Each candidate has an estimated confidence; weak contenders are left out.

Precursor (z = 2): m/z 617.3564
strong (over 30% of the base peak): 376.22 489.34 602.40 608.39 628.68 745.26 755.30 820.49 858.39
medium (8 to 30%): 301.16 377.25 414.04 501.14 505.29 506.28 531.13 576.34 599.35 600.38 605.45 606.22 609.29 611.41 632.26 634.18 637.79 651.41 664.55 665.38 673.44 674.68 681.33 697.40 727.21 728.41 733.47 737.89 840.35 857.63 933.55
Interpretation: NDALSMIIK[TMT6plex]
Chance of being right: 0.99
Molecular formula: C51[13C]4H97N12[15N]O16S | Calculated monoisotopic mass: 1232.7001 Da | Intensity explained: 56% | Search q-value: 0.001 | Observed mass: 1232.698 Da | Residues whose order the peaks leave open: N1-A3
Matched peaks:
ion	m/z
b3	301.16
y1	376.22
y1 isotope	377.25
b4	414.04
y2	489.34
b5	501.14
y3	602.40
parent-H2O 2+	608.39
b6	632.26
b7-H2O	727.21
y4	733.47
b7	745.26
y5	820.49
b8-H2O	840.35
b8	858.39
y6	933.55

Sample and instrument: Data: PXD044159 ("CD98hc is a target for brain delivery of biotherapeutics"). Organism: Homo sapiens. The proteins underwent trypsin digestion. Instrument: Orbitrap Fusion (fragmentation by CID). Fragment tolerance: 0.5 m/z.